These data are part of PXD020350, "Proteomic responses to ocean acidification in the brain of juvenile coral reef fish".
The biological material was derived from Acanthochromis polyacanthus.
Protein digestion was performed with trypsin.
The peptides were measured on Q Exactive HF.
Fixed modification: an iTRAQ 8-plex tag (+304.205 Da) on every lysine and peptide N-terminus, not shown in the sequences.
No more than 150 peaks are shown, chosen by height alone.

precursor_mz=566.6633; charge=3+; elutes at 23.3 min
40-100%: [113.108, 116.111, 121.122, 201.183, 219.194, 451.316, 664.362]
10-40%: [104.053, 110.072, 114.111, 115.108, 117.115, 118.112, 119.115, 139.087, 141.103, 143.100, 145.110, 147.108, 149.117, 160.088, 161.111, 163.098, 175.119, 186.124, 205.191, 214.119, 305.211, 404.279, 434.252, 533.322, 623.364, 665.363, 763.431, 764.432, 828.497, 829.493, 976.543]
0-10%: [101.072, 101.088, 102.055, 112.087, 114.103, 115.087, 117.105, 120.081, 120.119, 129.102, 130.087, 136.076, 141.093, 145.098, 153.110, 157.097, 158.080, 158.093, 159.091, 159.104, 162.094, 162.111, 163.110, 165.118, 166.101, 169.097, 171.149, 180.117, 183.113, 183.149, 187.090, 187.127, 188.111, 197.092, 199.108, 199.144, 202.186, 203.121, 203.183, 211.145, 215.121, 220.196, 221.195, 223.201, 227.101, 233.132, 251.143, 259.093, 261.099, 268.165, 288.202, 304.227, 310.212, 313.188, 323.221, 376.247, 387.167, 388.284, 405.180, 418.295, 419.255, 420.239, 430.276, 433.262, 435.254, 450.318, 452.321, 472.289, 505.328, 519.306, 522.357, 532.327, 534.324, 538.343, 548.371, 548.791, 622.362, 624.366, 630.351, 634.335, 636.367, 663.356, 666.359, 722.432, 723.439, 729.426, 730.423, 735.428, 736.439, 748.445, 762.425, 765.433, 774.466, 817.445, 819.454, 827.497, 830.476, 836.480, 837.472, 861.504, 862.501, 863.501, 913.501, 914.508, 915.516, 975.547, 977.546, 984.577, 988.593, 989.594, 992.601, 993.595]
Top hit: EVMVVNVGDK
Probability: 99%
PTMs: only the fixed ones; Formula: C60[13C]14H128N18[15N]2O22S; Error: +2.2 ppm; Explained intensity: 56%; Source protein: ATP synthase subunit gamma (A0A3Q1FEA9); Species: Acanthochromis polyacanthus; Residues the ladder does not order: G8-D9
Peaks accounted for:
y1: 451.316
y3: 623.364
y4: 722.432
y5: 836.480
b1: 434.252
b2: 533.322
b3: 664.362
b4: 763.431
b5: 862.501
b6: 976.543
y5-NH3: 819.454
a2: 505.328
a3: 636.367
int. VVN: 313.188
imm(E): 102.055
imm(M): 104.053
intact tag: 305.211
reporter ion: 113.108
reporter ion: 114.103
reporter ion: 114.111
reporter ion: 115.108
reporter ion: 116.111
reporter ion: 117.105
reporter ion: 117.115
reporter ion: 118.112
reporter ion: 119.115
reporter ion: 120.119
reporter ion: 121.122
b1 isotope: 435.254
y1 isotope: 452.321
b2 isotope: 534.324
y3 isotope: 624.366
b3 isotope: 665.363
y4 isotope: 723.439
b4 isotope: 764.432
b4 2nd isotope: 765.433
b5 isotope: 863.501
b6 isotope: 977.546
Looks chimeric with: VVAEALAR (2+), giving y1 175.119, y4 430.276, y6 630.351, y7 729.426, b5 774.466